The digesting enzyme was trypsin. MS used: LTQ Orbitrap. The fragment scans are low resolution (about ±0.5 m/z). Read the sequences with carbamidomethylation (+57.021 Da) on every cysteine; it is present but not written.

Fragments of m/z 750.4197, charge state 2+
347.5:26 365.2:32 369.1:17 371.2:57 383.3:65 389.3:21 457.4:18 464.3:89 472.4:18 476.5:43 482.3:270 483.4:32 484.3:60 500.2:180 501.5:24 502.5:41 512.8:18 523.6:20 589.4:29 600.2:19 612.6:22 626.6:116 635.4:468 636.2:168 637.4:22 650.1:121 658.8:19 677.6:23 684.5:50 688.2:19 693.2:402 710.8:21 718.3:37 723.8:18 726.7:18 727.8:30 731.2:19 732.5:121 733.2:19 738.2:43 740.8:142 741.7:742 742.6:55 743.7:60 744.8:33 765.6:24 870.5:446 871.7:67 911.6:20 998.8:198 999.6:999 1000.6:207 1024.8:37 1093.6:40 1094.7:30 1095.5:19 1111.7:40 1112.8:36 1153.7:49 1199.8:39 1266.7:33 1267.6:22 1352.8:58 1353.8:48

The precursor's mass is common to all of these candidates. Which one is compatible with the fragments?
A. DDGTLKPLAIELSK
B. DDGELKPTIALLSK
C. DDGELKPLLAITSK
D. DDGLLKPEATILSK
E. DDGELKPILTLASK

Selected: A, DDGTLKPLAIELSK.

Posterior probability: 0.99
Annotation: b(4)-H2O = 371.2, b(4) = 389.3, y(4) = 476.5, b(5)-H2O = 484.3, y(9)^2+ = 500.2, y(5) = 589.4, y(12)-H2O^2+ = 626.6, y(12)^2+ = 635.4, y(13)^2+ = 693.2, p-H2O^2+ = 741.7, y(8) = 870.5, y(8) 13C = 871.7, b(9) = 911.6, y(9) = 998.8, b(10) = 1024.8, y(10) = 1111.7, b(11) = 1153.7, b(12) = 1266.7, b(12) 13C = 1267.6